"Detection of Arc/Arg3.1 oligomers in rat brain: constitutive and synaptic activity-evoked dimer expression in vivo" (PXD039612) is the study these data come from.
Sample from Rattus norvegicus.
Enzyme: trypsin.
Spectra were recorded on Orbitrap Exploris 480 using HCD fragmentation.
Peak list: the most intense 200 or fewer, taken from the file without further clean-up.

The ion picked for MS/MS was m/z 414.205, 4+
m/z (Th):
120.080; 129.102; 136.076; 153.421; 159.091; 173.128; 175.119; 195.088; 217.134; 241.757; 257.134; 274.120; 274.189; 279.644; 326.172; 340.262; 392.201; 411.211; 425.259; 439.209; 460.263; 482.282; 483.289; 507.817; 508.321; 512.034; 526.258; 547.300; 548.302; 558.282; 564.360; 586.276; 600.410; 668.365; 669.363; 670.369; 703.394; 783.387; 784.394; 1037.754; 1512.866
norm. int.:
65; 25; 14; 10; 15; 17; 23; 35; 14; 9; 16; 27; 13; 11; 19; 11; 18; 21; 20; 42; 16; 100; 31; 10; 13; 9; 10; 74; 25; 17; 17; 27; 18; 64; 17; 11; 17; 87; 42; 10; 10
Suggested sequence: GHPFFEGVDWGHIR
Certainty: confident
Modifications: none
Elemental formula: C78H104N22O19
Calculated monoisotopic mass: 1652.7848 Da
Bonds covered: 8 of 13
Source protein: non-specific serine/threonine protein kinase (Stk38l, A0ABK0LVI7)
Position in protein: 388-401
Species: Rattus norvegicus
Measured neutral mass: 1652.791 Da
Fragment annotation: 175.119: y1+; 425.259: y3+; 482.282: y4+; 668.365: y5+; 783.387: y6+; 392.201: y6++; 195.088: b2+; 439.209: b4+; 586.276: b5+; 326.172: y5-NH3++; 526.258: y9-NH3++; 411.211: a4+; 558.282: a5+; 120.080: F immonium; 159.091: W immonium; 483.289: y4+ isotope; 669.363: y5+ isotope; 670.369: y5+ 2nd isotope; 784.394: y6+ isotope